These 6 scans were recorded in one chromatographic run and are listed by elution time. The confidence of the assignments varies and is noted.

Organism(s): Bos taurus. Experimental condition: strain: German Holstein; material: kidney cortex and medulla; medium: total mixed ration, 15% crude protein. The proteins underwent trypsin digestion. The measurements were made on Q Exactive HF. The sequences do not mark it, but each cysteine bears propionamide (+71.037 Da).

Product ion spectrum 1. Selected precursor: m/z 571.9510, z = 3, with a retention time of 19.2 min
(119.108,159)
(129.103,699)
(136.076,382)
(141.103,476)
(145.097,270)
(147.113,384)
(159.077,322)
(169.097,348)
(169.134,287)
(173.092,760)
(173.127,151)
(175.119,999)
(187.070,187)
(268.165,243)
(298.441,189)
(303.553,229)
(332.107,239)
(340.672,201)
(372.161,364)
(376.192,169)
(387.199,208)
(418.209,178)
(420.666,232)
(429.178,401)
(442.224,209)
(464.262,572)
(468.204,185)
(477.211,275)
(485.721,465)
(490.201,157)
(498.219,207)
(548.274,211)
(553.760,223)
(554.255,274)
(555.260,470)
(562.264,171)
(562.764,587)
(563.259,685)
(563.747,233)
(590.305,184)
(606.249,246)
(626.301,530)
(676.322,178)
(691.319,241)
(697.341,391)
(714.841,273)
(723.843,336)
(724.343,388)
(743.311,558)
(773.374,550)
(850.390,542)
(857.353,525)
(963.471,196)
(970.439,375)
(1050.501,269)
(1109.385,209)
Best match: APVASTHSISSSTTPDR 99%
PTMs: none
Matched intensity: 28%
Protein match: MAP/microtubule affinity-regulating kinase 3 (MARK3, F1MAZ8)
Residues: 590-606
Precursor neutral mass: 1712.831 Da
Assignments: a2 at 141.10, b2 at 169.10, y1 at 175.12, b3 at 268.17, b8++ at 376.19, y3 at 387.20, y16+++ at 548.27, y6 at 676.32, y14-H2O++ at 714.84, y14++ at 723.84, y14++ isotope at 724.34, y15++ at 773.37, y8 at 850.39, y9 at 963.47, y10 at 1050.50

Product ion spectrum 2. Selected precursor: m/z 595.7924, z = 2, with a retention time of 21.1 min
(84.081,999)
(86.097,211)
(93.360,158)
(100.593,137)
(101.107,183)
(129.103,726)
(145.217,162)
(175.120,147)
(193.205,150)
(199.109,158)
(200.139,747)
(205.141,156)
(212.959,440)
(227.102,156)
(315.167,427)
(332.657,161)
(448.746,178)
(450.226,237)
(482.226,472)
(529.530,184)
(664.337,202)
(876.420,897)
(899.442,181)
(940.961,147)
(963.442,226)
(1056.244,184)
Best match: KADPDFVENR 90%
PTMs: none
Matched intensity: 45%
Precursor neutral mass: 1189.570 Da
Assignments: imm(K-NH3) at 84.08, a1 at 101.11, y1 at 175.12, b2 at 200.14, b3 at 315.17, y5 at 664.34, y7 at 876.42

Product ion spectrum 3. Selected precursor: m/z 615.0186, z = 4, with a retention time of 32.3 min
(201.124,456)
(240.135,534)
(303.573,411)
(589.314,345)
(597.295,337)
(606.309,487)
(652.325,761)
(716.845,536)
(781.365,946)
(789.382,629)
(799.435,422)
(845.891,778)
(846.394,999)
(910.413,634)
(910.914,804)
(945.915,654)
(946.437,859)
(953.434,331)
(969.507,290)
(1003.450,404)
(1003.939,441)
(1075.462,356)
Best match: GSYGSDAEEEEYRQQLSEHSR 90%
PTMs: none
Matched intensity: 59%
Protein match: Tight junction protein 2 (TJP2, A0A3Q1NJS7)
Residues: 1139-1159
Precursor neutral mass: 2456.045 Da
Assignments: LS internal at 201.12, y10++ at 652.33, y11++ at 716.85, y12++ at 781.37, y13++ at 845.89, y13++ isotope at 846.39, y14++ at 910.41, y14++ isotope at 910.91, y15++ at 945.92, y16++ at 1003.45, y18++ at 1075.46

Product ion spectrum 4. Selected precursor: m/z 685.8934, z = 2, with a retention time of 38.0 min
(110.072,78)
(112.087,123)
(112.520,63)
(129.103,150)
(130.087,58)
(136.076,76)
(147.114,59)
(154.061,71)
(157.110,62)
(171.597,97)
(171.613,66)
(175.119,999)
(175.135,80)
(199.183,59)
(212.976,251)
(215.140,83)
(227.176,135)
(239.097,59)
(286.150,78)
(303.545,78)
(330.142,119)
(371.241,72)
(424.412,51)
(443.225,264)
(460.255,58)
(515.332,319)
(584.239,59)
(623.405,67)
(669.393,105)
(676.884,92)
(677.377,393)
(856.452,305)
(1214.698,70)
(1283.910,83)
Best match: RTLEQIDVIQR 90%
PTMs: none
Matched intensity: 53%
Protein match: Dipeptidase 1 (DPEP1, Q3SZM7)
Residues: 97-107
Precursor neutral mass: 1369.772 Da
Assignments: imm(R-NH3) at 112.09, y1-H2O at 157.11, y1 at 175.12, TL internal at 215.14, y2-NH3 at 286.15, b3 at 371.24, y4 at 515.33, prec-H2O++ at 676.88, prec-NH3++ at 677.38, b7 at 856.45

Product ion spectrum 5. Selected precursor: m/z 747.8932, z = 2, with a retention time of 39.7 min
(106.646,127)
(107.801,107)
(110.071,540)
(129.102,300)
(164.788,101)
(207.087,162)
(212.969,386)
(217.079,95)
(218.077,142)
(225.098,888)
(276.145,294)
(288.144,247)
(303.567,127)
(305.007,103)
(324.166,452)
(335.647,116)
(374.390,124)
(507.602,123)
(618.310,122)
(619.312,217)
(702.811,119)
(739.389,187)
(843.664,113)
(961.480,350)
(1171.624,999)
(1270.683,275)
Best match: HSVPLPAELSSETK 60%
Precursor neutral mass: 1493.772 Da
Assignments: imm(H) at 110.07, y1-H2O at 129.10, b2-H2O at 207.09, b2 at 225.10, b3 at 324.17, prec-NH3++ at 739.39, y9 at 961.48, y11 at 1171.62, y12 at 1270.68

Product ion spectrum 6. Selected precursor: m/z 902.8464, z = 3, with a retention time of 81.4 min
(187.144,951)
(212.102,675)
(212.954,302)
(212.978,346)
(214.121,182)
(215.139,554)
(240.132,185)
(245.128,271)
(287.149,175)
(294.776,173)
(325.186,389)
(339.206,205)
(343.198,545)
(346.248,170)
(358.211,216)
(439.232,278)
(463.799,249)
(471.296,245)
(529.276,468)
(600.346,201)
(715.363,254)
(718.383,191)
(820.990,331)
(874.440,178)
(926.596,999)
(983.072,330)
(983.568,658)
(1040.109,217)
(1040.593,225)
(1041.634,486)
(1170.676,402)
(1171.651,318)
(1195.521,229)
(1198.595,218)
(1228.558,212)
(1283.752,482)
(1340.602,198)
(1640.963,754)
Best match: TLQWVNPNLPFLLEDPVLSAIAKK 90%
PTMs: none
Matched intensity: 75%
Protein match: Aldo-keto reductase family 1 member C3-like (LOC527068, Q3ZCA6)
Residues: 224-247
Precursor neutral mass: 2705.517 Da
Assignments: a2 at 187.14, NP internal at 212.10, VN internal at 214.12, b2 at 215.14, PF internal at 245.13, b3-H2O at 325.19, b3 at 343.20, y3 at 346.25, LPF internal at 358.21, NPNL internal at 439.23, y9++ at 463.80, LPFL internal at 471.30, b4 at 529.28, PFLLED internal at 715.36, y15++ at 820.99, y9 at 926.60, y18++ at 983.07, y18++ isotope at 983.57, y19++ at 1040.11, y10 at 1041.63, y11 at 1170.68, y12 at 1283.75, y15 at 1640.96